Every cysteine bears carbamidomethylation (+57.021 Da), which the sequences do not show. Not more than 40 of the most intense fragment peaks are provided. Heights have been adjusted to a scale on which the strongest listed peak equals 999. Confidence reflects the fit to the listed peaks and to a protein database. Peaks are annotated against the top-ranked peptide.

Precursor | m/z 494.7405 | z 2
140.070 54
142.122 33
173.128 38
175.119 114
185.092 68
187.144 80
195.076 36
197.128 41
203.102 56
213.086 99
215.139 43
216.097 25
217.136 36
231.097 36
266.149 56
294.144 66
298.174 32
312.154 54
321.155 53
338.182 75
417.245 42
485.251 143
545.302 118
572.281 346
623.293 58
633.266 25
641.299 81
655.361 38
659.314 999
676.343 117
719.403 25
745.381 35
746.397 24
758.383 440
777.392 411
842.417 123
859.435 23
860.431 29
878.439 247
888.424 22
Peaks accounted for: y(1) (175.119); y(2) (338.182); y(3) (485.251); y(4) (572.281); y(5) (659.314); y(6) (758.383); y(7) (859.435); b(2) (231.097); y(2)-NH3 (321.155); y(5)-H2O (641.299); b(2)-H2O (213.086); b(3)-H2O (312.154); a(2) (203.102)
Peptide: ETVSSFYR (99%)
Modifications: none
Chemical formula: C44H65N11O15
Theoretical neutral mass: 987.4662 Da
Intensity explained: 57%
Protein: Nephrin (NPHS1, O60500)
Position in protein: 632-639
Order not fixed by the main ion series: none

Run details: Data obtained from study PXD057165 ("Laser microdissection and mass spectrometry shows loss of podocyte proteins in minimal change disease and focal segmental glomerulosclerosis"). Organism of origin: Homo sapiens. Sample conditions: material: kidney glomeruli (laser-microdissected, FFPE biopsy); clinical group: membranous nephropathy. Protein digestion was performed with trypsin. Data were collected on Q Exactive.